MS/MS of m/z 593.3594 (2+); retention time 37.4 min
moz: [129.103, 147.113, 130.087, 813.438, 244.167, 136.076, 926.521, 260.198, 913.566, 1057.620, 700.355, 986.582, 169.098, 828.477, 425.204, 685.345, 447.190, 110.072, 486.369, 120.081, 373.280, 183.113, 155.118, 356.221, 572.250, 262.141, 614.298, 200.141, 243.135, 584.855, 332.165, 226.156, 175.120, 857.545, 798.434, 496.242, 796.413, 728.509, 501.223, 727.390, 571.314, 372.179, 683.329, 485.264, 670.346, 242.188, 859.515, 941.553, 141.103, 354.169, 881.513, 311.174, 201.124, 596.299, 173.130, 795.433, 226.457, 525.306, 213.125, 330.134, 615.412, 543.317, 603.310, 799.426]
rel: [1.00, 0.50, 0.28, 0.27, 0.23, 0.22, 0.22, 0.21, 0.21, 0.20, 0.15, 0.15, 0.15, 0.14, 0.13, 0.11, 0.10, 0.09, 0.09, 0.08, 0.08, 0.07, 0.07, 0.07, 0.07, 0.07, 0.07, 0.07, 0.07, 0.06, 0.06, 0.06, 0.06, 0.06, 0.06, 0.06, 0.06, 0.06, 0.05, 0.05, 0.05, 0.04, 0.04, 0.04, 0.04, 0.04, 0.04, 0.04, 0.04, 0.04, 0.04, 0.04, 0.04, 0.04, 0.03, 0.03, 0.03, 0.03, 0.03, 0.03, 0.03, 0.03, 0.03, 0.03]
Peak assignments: 129.103: y1-H2O | 130.087: y1-NH3 | 147.113: y1 | 183.113: b2-NH3 | 200.141: b2 | 242.188: y2-H2O | 260.198: y2 | 311.174: b3-H2O | 330.134: int(AEE) | 354.169: int(EEL-H2O) | 356.221: int(LEL) | 372.179: int(EEL) | 373.280: y3 | 485.264: int(ELEL) | 486.369: y4 | 501.223: int(EELE) | 543.317: a5 | 571.314: b5 | 615.412: y5 | 683.329: b6-NH3 | 700.355: b6 | 795.433: b7-H2O | 796.413: b7-NH3 | 813.438: b7 | 857.545: y7 | 926.521: b8 | 986.582: y8 | 1057.620: y9
Match: KAEELELLIK, confident, 99%
Chemical formula: C54H96N12O17
Calculated mass: 1184.7016 Da
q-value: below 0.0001
Precursor neutral mass: 1184.704 Da

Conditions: For digestion, trypsin was used. Dissociation method: HCD.